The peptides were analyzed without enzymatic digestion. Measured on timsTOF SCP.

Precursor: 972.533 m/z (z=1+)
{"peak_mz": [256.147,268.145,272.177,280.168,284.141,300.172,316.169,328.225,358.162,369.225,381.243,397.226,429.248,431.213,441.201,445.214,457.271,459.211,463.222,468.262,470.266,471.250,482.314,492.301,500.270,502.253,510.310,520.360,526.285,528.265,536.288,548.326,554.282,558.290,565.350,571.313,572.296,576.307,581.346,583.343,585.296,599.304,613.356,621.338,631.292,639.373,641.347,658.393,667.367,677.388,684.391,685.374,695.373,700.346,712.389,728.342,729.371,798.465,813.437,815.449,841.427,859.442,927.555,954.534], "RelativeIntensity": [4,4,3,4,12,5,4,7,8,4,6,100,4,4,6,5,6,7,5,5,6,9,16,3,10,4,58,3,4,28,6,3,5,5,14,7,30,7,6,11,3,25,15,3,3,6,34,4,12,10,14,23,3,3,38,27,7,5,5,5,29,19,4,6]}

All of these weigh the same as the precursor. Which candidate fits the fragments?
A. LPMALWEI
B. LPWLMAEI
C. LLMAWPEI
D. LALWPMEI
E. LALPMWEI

Selected: B, LPWLMAEI.

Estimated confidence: 0.99
Fragment annotation:
- internal-PW-CO, 256.147
- internal-WL-CO, 272.177
- internal-PW, 284.141
- internal-WL, 300.172
- internal-LMA, 316.169
- a(3), 369.225
- b(3), 397.226
- internal-WLM, 431.213
- y(4)-H2O, 445.214
- y(4), 463.222
- a(4), 482.314
- b(4)-H2O, 492.301
- internal-WLMA, 502.253
- b(4), 510.310
- internal-PWLM, 528.265
- y(5)-H2O, 558.290
- y(5), 576.307
- internal-PWLMA, 599.304
- a(5), 613.356
- b(5), 641.347
- a(6), 684.391
- b(6), 712.389
- internal-PWLMAE, 728.342
- a(7), 813.437
- b(7), 841.427
- y(7), 859.442